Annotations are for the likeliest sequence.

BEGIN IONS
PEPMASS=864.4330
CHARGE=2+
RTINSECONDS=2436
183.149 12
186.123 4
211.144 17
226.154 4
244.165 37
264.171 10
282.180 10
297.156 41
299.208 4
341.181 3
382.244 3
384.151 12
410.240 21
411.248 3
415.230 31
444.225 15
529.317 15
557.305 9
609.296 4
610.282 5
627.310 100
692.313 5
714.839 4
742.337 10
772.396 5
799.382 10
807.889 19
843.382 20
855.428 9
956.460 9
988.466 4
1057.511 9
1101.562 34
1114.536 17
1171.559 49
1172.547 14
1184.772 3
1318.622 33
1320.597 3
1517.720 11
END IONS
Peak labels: {"y2 +PK": 244.165, "y4 +GN": 415.230, "y6 +PD": 627.310, "y7 +D": 742.337, "y8 +T": 843.382, "y9 +L": 956.460, "y10 +T": 1057.511, "y11 +G": 1114.536, "y12 +G": 1171.559, "y13 +F": 1318.622, "y15 +AQ": 1517.720, "y16++ +P": 807.889, "b2 +LP": 211.144, "b3 +A": 282.180, "b4 +Q": 410.240, "b5 +F": 557.305, "b8 +GGT": 772.396, "b11 +LTD": 1101.562, "y2-H2O": 226.154, "y3-NH3": 341.181, "y6-H2O": 609.296, "y6-NH3": 610.282, "y14-H2O++": 714.839, "y16-NH3++": 799.382, "b3-H2O": 264.171, "a2": 183.149, "a4": 382.244, "prec-H2O++": 855.428, "int. PAQ": 297.156, "int. PDGN": 384.151, "int. PAQF": 444.225}
Leading candidate: LPAQFGGTLTDPDGNPK, probability 0.99
Elemental formula: C76H118N20O26; Calculated mass: 1726.8526 Da; Mass error: -0.7 ppm; Taxon: Homo sapiens; Observed mass: 1726.851 Da; Residues the ladder does not order: P12-D13, G14-N15, P16-K17

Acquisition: The sample comes from Homo sapiens. How were the ions fragmented? By HCD.